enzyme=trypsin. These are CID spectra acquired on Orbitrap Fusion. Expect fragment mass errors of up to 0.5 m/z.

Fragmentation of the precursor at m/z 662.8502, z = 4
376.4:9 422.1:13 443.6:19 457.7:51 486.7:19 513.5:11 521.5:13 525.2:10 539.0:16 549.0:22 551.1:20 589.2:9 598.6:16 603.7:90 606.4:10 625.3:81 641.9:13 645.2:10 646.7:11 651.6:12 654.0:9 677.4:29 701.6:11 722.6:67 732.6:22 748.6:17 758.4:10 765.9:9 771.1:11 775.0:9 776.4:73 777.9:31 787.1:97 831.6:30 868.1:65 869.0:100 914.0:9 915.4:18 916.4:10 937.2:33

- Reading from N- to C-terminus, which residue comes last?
  R, arginine.

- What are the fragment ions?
  551.1 = y6++, 722.6 = y9++ +LTE, 787.1 = y10++ +E, 525.2 = y10+++, 937.2 = y12++ +HY, 625.3 = y12+++, 677.4 = b4, 776.4 = b5 +V, 457.7 = b6++ +H, 539.0 = b7++ +Y, 603.7 = b8++ +E, 775.0 = b11++ +LTE, 758.4 = b5-H2O, 701.6 = b10-H2O++

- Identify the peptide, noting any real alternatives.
  [TMT6plex]-YQVGVHYELTEEEK[TMT6plex]FYR
Conf.: 0.99